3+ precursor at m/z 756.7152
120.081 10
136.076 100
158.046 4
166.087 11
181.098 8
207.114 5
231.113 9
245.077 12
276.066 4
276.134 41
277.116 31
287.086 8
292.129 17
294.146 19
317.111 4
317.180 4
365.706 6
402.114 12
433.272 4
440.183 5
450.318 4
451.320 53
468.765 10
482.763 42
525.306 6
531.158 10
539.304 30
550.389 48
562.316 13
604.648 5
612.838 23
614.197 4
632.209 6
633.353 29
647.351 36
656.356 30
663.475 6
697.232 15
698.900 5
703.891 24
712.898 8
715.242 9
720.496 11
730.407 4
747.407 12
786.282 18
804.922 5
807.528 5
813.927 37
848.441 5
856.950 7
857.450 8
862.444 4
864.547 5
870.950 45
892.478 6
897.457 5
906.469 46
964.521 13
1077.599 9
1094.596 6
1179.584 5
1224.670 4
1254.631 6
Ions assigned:
166.087	y1+
294.146	y2+
433.272	b1+
562.316	b2+
633.353	b3+
730.407	b4+
964.521	b6+
482.763	b6++
1077.599	b7+
539.304	b7++
1224.670	b8+
612.838	b8++
656.356	b9++
712.898	b10++
813.927	b12++
870.950	b13++
906.469	b14++
276.134	y2-H2O+
277.116	y2-NH3+
440.183	y3-NH3+
647.351	b9-H2O++
703.891	b10-H2O++
747.407	b11-H2O++
804.922	b12-H2O++
862.444	b13-NH3++
897.457	b14-H2O++
292.129	internal YQ
317.111	internal SDN
120.081	F immonium
136.076	Y immonium
Best match: (tmtpro)-QEAPPHIFSISDNAYQF
P(correct): 0.99
Modified residues: a TMTpro tag on the N-terminus | Monoisotopic mass: 2267.1183 Da | Cleavages seen: 14 of 16 | Cleavage: one end was not made by the enzyme | Stretches of unproven order: P5-H6, S11-D12

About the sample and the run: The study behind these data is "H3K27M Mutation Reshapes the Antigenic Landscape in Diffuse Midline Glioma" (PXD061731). This one is from Homo sapiens. Recorded for this sample: strain: BT245; material: cells; genotype: H3K27M mutant (parental); health: diffuse midline glioma, H3K27-altered; treatment: untreated; medium: tumour stem medium; extract: HLA class I immunoprecipitation (W6/32). Peptides were generated by digestion with trypsin. Precursors were fragmented using HCD; instrument: Orbitrap Exploris 480.